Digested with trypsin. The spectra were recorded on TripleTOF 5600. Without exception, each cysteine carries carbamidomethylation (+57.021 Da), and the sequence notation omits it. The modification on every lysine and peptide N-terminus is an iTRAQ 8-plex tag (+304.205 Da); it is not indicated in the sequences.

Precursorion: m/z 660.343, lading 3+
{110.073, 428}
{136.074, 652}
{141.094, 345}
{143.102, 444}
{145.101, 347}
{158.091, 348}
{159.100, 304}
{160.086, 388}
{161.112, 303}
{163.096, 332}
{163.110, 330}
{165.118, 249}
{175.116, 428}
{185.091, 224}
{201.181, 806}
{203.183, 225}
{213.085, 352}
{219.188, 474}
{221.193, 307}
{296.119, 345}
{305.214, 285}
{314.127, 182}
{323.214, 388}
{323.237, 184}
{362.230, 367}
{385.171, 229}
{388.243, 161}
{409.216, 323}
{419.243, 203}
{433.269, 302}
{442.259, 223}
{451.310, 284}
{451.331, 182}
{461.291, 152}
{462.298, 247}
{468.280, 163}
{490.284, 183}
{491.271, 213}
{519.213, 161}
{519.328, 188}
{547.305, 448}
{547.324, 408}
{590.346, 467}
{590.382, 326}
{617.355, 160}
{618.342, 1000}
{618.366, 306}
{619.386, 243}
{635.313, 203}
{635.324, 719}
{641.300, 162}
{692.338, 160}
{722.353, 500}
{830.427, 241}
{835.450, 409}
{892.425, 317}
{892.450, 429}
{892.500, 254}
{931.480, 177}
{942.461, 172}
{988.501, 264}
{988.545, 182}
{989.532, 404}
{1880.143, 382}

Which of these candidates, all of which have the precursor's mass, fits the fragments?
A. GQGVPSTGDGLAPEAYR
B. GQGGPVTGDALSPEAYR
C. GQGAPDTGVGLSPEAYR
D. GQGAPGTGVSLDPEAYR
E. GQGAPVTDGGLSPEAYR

C
b and y ions matched in the spectrum: 7 for A, 7 for B, 12 for C, 7 for D and 9 for E.

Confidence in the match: near certain
Peak assignments: 175.116 -> y1 | 409.216 -> y3 | 635.313 -> y5 | 722.353 -> y6 | 892.450 -> y8 | 362.230 -> b1 | 490.284 -> b2 | 547.305 -> b3 | 618.342 -> b4 | 830.427 -> b6 | 931.480 -> b7 | 988.501 -> b8 | 158.091 -> y1-NH3 | 462.298 -> a2 | 519.328 -> a3 | 385.171 -> internal-APDT | 136.074 -> immonium Y